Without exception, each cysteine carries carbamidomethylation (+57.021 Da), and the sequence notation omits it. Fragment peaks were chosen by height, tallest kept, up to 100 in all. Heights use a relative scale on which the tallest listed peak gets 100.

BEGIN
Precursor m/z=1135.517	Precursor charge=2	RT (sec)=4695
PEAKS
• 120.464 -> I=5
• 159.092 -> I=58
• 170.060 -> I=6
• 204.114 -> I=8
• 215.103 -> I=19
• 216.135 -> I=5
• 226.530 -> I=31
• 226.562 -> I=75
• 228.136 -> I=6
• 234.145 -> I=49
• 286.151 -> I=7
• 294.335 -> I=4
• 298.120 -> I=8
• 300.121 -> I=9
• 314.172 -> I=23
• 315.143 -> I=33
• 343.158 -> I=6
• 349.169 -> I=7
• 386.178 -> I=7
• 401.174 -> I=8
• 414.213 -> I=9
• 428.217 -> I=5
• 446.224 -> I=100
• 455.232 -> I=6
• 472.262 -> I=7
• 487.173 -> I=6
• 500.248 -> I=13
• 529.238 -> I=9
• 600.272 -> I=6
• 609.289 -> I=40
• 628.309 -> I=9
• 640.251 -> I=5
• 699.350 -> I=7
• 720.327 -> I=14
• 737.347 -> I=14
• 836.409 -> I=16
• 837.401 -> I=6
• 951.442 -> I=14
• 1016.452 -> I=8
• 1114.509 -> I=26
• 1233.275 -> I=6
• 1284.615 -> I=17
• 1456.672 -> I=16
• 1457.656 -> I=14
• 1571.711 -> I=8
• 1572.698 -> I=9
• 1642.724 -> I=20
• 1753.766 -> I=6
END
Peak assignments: 446.224 [y4] | 159.092 [immonium W] | 234.145 [y2] | 609.289 [y5] | 315.143 [int. WQ] | 1114.509 [y9] | 314.172 [b3] | 1642.724 [y15] | 215.103 [b2] | 1284.615 [y11] | 1456.672 [y13] | 836.409 [y7] | 737.347 [y6] | 720.327 [y6-NH3] | 951.442 [y8] | 500.248 [b4] | 414.213 [int. VWQ] | 300.121 [int. PDS] | 529.238 [int. DVWQ] | 628.309 [b5] | 349.169 [y3] | 699.350 [b6] | 1753.766 [y16-NH3] | 228.136 [int. VQ] | 428.217 [y4-H2O] | 216.135 [y2-H2O]
Top candidate: VDVWQADGDGIYDVQYPDSK (confident, 99%)
Intensity explained: 69%
Cleavages seen: 15 of 19
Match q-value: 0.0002
Observed mass: 2269.019 Da

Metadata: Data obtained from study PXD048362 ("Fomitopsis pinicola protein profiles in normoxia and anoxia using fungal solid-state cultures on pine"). The material is from Fomitopsis pinicola. Digest: trypsin. The data come from Orbitrap Exploris 480.